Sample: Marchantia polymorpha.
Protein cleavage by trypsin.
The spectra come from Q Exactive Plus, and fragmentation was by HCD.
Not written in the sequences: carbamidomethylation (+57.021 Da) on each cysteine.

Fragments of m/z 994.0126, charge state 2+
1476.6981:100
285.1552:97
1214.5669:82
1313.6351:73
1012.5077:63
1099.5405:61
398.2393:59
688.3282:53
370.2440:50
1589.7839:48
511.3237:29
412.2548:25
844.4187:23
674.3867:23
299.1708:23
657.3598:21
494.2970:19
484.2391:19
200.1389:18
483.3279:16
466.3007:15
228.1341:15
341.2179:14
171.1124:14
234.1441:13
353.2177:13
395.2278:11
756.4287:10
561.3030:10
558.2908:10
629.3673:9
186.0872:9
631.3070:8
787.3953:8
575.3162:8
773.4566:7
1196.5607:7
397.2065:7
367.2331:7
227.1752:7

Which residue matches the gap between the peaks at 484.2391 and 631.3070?
The spacing comes out at 147.0679. That corresponds to phenylalanine (F), residue mass 147.0684.

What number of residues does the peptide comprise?
19 residues in total.

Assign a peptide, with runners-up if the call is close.
1. VANILYVDSPAGVGFSYSK [99%]

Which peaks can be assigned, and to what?
- b2, 171.1124
- internal-AN, 186.0872
- internal-NI-28, 200.1389
- internal-IL, 227.1752
- internal-NI, 228.1341
- y2, 234.1441
- b3, 285.1552
- internal-ANI, 299.1708
- internal-NIL, 341.2179
- a4, 370.2440
- y3, 397.2065
- b4, 398.2393
- internal-ANIL, 412.2548
- a5, 483.3279
- y4, 484.2391
- b5-17, 494.2970
- b5, 511.3237
- y5, 631.3070
- b6-17, 657.3598
- b6, 674.3867
- y6, 688.3282
- b7-17, 756.4287
- b7, 773.4566
- y7, 787.3953
- y8, 844.4187
- y10, 1012.5077
- y11, 1099.5405
- y12-18, 1196.5607
- y12, 1214.5669
- y13, 1313.6351
- y14, 1476.6981
- y15, 1589.7839

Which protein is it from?
Carboxypeptidase (AXG93_1405s1010, A0A176VPR0), residues 178 to 196 (shared; other genes: 1).

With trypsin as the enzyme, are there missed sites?
Missed cleavages: none.

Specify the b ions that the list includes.
b2, b3, b4, b5, b6 and b7.

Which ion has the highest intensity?
That peak, m/z 1476.6981, is y14: the last 14 residues (YVDSPAGVGFSYSK), charge 1+.